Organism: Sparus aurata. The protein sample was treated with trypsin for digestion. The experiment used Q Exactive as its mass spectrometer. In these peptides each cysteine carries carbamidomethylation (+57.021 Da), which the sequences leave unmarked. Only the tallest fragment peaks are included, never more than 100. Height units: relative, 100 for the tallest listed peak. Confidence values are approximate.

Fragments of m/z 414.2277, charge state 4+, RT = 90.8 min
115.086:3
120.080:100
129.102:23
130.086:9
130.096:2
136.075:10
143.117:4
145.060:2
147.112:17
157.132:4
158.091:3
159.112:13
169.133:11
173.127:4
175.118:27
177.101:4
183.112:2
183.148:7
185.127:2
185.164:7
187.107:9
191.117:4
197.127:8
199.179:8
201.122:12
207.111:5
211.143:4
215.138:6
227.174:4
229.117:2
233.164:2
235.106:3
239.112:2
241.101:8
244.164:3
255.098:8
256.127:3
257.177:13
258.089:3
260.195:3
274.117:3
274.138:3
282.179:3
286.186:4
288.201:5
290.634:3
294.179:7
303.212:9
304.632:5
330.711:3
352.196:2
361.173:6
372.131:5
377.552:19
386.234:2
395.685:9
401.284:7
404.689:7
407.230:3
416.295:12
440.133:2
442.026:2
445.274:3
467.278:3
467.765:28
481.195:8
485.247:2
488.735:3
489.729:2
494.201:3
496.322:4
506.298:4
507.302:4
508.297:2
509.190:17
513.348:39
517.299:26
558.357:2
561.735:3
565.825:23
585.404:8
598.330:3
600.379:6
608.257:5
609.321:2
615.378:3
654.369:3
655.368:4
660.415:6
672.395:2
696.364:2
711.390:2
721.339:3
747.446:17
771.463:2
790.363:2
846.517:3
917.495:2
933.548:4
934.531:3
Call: PCNHVLSVSFPIKR [secure, 99%]
PTMs: only the fixed ones
Chemical formula: C74H120N22O19S
Bonds covered: 12 of 13
Residues whose order the peaks leave open: P1-C2
Peak identities: 120.080 Imm-F, 158.091 y1-NH3, 159.112 int SV-CO, 173.127 int LS-CO, 175.118 y1, 183.112 int LS-H2O, 183.148 int PI-CO, 187.107 int SV, 201.122 int LS, 207.111 int SF-CO, 211.143 int PI, 235.106 int SF, 255.098 b4^2, 256.127 int SVS-H2O, 257.177 y4^2, 258.089 b2, 274.138 int SVS, 286.186 y2-NH3, 303.212 y2, 304.632 b5^2, 330.711 y5^2, 361.173 b6^2, 372.131 b3, 395.685 b7-H2O^2, 404.689 b7^2, 416.295 y3, 467.278 y8^2, 481.195 a4, 488.735 b9-H2O^2, 496.322 y4-NH3, 509.190 b4, 513.348 y4, 608.257 b5, 660.415 y5, 721.339 b6, 747.446 y6, 790.363 b7-H2O, 846.517 y7, 933.548 y8